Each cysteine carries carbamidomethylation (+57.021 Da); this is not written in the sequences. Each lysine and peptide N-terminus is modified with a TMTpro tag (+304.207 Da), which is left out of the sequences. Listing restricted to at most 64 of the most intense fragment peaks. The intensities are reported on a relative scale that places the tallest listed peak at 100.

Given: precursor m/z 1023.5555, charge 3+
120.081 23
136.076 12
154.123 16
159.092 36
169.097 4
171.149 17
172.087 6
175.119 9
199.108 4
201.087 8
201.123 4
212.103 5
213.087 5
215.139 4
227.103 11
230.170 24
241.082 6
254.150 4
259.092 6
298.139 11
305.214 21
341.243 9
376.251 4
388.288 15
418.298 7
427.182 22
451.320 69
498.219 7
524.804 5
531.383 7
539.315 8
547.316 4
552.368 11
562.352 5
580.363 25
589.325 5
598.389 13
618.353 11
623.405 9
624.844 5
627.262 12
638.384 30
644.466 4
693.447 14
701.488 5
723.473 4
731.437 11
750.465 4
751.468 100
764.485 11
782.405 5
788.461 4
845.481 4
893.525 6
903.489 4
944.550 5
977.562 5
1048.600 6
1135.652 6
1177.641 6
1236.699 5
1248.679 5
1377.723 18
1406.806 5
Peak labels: 451.32 y1 +K; 580.36 y2 +E; 693.45 y3 +L; 764.49 y4 +A; 893.53 y5 +E; 1135.65 y7 +LE; 1236.70 y8 +T; 1406.81 y10 +GL; 539.32 b2 +SF; 638.38 b3 +V; 751.47 b4 +I; 977.56 b6 +PE; 1048.60 b7 +A; 1177.64 b8 +E; 1248.68 b9 +A; 1377.72 b10 +E; 562.35 y2-H2O; 723.47 a4; 199.11 int. PE-CO; 201.09 int. EA; 215.14 int. LT; 227.10 int. PE; 241.08 int. EE-H2O; 259.09 int. EE; 298.14 int. PEA; 427.18 int. PEAE; 498.22 int. PEAEA; 627.26 int. PEAEAE; 120.08 Imm-F; 159.09 Imm-W; 305.21 cleaved tag
ID: SFVIPEAEAEWVGLTLEEALEK - firm
Mods: only the fixed ones
Elemental formula: C129[13C]14H224N26[15N]4O43
Calculated mass: 3067.6615 Da
Bond coverage: 16 of 21
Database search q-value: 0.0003
From protein: Large ribosomal subunit protein bL28m (Mrpl28, Q9D1B9)
Residues: 193-214

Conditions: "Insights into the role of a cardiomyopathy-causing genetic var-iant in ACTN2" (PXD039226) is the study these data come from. Taxonomy: Mus musculus. Sample details: strain: C57BL/6J; material: embryonic heart ventricle; time: embryonic day 15.5; multiplexed genotypes: wild type and homozygous Actn2 p.Met228Thr (6 each). Digestion protease: trypsin. Instrument = Q Exactive HF.